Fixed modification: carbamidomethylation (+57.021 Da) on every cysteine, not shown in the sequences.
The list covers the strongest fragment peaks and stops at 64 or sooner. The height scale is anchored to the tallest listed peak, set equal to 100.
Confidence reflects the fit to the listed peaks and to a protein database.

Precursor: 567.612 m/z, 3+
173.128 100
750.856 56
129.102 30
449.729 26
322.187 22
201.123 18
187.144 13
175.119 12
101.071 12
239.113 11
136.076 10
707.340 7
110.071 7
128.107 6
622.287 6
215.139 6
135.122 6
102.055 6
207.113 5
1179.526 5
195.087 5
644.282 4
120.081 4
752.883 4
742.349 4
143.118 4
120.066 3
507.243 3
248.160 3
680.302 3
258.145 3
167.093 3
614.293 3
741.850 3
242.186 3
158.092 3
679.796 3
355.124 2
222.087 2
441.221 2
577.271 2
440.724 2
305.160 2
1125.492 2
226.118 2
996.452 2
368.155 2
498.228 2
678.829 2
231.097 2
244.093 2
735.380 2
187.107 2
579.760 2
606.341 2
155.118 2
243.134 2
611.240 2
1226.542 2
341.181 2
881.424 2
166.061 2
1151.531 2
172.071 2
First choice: TVSGLTEDQRYEFR
P(correct): 0.99
Modifications: none
Elemental formula: C73H113N21O26
Calculated monoisotopic mass: 1699.8166 Da
Matched intensity: 73%
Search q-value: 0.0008
From protein: Titin (Ttn, A2ASS6)
Protein positions: 25370-25383
Protein's organism: Mus musculus
Peptide ends: one end was not made by the enzyme
Fragment matches: Imm-Q at 101.071 | Imm-E at 102.055 | Imm-F at 120.081 | Imm-Y at 136.076 | y1-NH3 at 158.092 | a2 at 173.128 | y1 at 175.119 | int. VS at 187.107 | int. LT-CO at 187.144 | b2 at 201.123 | int. LT at 215.139 | y3++ at 226.118 | int. TE at 231.097 | int. DQ at 244.093 | int. SGL at 258.145 | y2-NH3 at 305.160 | y2 at 322.187 | y6-H2O++ at 440.724 | y6-H2O++ M+1 at 441.221 | y6++ at 449.729 | y7++ at 507.243 | int. QRYE at 577.271 | y4 at 614.293 | y9++ at 622.287 | y10++ at 678.829 | y11++ at 707.340 | y12-H2O++ at 741.850 | y12-NH3++ at 742.349 | y12++ at 750.856 | y6-NH3 at 881.424 | y7-NH3 at 996.452 | y8-NH3 at 1125.492 | y9-NH3 at 1226.542

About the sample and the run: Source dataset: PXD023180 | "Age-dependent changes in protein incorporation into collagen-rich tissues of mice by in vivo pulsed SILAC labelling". Species of origin: Mus musculus. Bone/cartilage: DTT/IAA, 4 M GuHCl, trypsin; plasma and cryomilled skin: urea/SDS extraction, methanol/chloroform precipitation, trypsin; C18 SPE. Nano-LC (50 cm EASY-Spray, 60 min gradient) on Orbitrap Fusion Lumos or Q Exactive HF. Recorded for this sample: treatment: pulsed SILAC heavy lysine diet. Protease for the digest: trypsin. Fragmentation: HCD.